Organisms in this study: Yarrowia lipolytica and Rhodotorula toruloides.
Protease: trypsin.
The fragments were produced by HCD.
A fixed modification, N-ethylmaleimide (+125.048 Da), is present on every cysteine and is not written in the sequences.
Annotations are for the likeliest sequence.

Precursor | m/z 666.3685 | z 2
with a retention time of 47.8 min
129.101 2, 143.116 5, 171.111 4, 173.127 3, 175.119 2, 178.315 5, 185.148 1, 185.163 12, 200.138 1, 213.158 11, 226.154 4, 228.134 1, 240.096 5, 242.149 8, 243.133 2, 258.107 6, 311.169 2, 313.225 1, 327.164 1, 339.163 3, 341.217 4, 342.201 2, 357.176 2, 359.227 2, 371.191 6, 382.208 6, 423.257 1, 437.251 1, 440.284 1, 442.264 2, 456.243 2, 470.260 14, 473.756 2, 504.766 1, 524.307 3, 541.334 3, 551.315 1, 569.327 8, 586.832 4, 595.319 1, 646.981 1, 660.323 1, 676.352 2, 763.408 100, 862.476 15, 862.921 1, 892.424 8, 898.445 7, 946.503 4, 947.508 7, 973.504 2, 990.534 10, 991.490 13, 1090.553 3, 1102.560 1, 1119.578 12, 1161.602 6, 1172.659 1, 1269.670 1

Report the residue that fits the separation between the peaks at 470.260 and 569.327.
The gap comes to 99.067. The residue that fits is valine (V), residue mass 99.068.

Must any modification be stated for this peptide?
No, none.

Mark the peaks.
int AV-CO (143.116), int AV (171.111), y(1) (175.119), a(2) (185.163), int QV-CO (200.138), b(2) (213.158), int QV (228.134), int EQ-H2O (240.096), int LE (243.133), int EQ (258.107), int PASA (327.164), int EQV-H2O (339.163), b(3) (342.201), int EQV (357.176), int LEQ (371.191), y(7)²⁺ (382.208), y(3) (437.251), a(4) (442.264), b(4) (470.260), a(5) (541.334), b(5)-H2O (551.315), b(5) (569.327), y(5) (595.319), y(7) (763.408), y(8) (862.476), y(9)-NH3 (973.504), y(9) (990.534), y(10)-NH3 (1102.560), y(10) (1119.578)

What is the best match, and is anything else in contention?
VLEQVPASAVYR
How sure: 0.99

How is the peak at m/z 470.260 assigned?
At m/z 470.260: b(4), corresponding to the first 4 residues (VLEQ), charge 1+.

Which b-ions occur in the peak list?
b2, b3, b4 and b5.